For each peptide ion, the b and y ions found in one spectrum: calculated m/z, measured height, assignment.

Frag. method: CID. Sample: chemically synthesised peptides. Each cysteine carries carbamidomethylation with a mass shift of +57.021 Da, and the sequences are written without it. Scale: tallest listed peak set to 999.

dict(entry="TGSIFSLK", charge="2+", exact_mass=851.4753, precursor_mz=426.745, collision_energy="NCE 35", mz_array=[147.11,159.08,246.11,260.20,347.23,359.19,376.22,494.30,506.26,593.29,607.38,694.41,706.38,751.43], intensity_array=[40,440,170,40,240,110,20,729,50,20,350,999,30,180], assignment=["y1","b2","b3","y2","y3","b4","y7(2+)","y4","b5","b6","y5","y6","b7","y7"])

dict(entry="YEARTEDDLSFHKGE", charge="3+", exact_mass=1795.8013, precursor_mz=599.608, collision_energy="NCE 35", mz_array=[235.62,293.11,309.16,333.18,352.67,409.21,433.19,466.73,470.24,490.70,520.25,524.24,547.24,588.76,590.76,617.30,621.30,639.29,664.29,704.34,717.34,732.82,750.34,752.85,796.87,817.42,825.38,865.37,932.45,980.40,1093.48,1180.51,1327.58], intensity_array=[57,143,143,228,342,742,57,257,571,342,114,228,200,57,257,428,29,29,57,999,57,114,200,628,285,371,457,342,57,742,143,57,57], assignment=["y4(2+)","b2","y5(2+)","y3","y6(2+)","y7(2+)","b7(2+)","y8(2+)","y4","b8(2+)","b4","y9(2+)","b9(2+)","y10(2+)","b10(2+)","y5","b5","y11(2+)","b11(2+)","y6","y12(2+)","b12(2+)","b6","y13(2+)","b13(2+)","y7","b14(2+)","b7","y8","b8","b9","b10","b11"])

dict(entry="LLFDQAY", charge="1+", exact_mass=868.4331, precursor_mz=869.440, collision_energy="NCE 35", mz_array=[374.24,381.18,489.27,496.20,617.33,643.27,688.37,756.36], intensity_array=[20,90,90,60,310,290,999,10], assignment=["b3","y3","b4","y4","b5","y5","b6","y6"])

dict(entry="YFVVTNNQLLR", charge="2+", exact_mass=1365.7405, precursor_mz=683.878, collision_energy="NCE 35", mz_array=[288.20,311.14,379.22,401.29,410.21,429.74,479.28,509.28,529.35,602.35,610.32,643.39,724.37,757.43,838.41,858.48,957.55,966.47,1056.62,1079.55,1192.64,1203.68], intensity_array=[130,400,40,110,509,20,20,210,360,60,110,190,50,370,30,999,649,50,380,90,110,20], assignment=["y2","b2","y6(2+)","y3","b3","y7(2+)","y8(2+)","b4","y4","y10(2+)","b5","y5","b6","y6","b7","y7","y8","b8","y9","b9","b10","y10"])

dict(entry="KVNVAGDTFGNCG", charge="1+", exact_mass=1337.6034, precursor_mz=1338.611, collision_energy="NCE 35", mz_array=[441.28,512.32,554.20,569.34,655.25,684.37,770.28,785.42,827.30,898.34,932.48,989.51,997.40,1103.55,1111.45,1210.52,1263.58], intensity_array=[40,140,70,80,70,999,20,180,130,270,490,210,110,589,210,110,529], assignment=["b4","b5","y5","b6","y6","b7","y7","b8","y8","y9","b9","b10","y10","b11","y11","y12","b12"])

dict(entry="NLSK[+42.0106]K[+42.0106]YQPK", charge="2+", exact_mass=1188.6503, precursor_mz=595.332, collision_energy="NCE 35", mz_array=[228.13,244.17,315.17,372.22,438.25,481.77,485.27,535.29,538.31,655.38,705.39,818.44,875.50,946.50,962.53,1043.55], intensity_array=[190,340,40,150,40,559,30,280,160,130,320,170,270,490,999,10], assignment=["b2","y2","b3","y3","y6(2+)","y7(2+)","b4","y4","y8(2+)","b5","y5","b6","y6","b7","y7","b8"])

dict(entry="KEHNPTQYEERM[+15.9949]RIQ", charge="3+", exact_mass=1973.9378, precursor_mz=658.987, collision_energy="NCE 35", mz_array=[258.14,360.20,395.20,416.26,424.72,509.25,563.30,564.26,570.78,606.30,628.78,733.86,790.88,858.40,859.41,914.94,923.93,1127.51], intensity_array=[34,69,69,34,172,69,34,34,69,34,103,999,655,69,930,241,517,69], assignment=["b2","y5(2+)","b3","y3","y6(2+)","b4","y4","b9(2+)","y8(2+)","b5","b10(2+)","y11(2+)","y12(2+)","b13(2+)","y13(2+)","b14(2+)","y14(2+)","b9"])